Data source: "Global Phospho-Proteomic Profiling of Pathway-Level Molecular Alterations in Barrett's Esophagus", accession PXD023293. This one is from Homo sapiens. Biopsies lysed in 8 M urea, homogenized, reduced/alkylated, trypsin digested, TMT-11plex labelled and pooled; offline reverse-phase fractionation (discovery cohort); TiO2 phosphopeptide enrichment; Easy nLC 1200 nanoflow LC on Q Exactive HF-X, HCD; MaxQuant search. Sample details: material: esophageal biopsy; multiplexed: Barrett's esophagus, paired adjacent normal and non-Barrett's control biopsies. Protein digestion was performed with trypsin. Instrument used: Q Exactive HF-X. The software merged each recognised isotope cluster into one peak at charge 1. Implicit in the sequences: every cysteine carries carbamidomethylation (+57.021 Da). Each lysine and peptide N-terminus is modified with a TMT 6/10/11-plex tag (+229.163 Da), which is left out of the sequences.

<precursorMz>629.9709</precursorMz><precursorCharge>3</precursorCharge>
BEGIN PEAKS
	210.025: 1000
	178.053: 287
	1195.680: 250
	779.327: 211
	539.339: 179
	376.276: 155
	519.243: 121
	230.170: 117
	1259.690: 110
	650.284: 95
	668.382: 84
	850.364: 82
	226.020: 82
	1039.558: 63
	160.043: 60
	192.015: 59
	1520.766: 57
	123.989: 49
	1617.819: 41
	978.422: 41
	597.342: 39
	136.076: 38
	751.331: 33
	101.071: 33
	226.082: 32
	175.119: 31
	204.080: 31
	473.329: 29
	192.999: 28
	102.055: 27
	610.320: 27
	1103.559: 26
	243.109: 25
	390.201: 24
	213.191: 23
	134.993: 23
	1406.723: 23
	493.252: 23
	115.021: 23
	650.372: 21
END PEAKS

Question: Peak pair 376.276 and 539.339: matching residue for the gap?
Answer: Observed difference: 163.063. Matching residue: tyrosine (Y). Residue mass: 163.063.

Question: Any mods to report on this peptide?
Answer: Modifications to report: none.

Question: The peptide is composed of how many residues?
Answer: Residues: 11.

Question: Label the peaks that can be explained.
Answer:
  376.276 y1
  539.339 y2
  668.382 y3
  390.201 b1
  519.243 b2
  650.284 b3
  779.327 b4
  850.364 b5
  978.422 b6
  650.372 y3-H2O
  751.331 a4
  101.071 imm(Q)
  102.055 imm(E)
  136.076 imm(Y)
  230.170 cleaved tag

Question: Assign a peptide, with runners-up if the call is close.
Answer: CEMEAQNQEYK 0.99

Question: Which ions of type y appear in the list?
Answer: y1, y2 and y3.

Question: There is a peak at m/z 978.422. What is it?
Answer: Peak m/z 978.422 -> b6: the first 6 residues (CEMEAQ), charge 1+.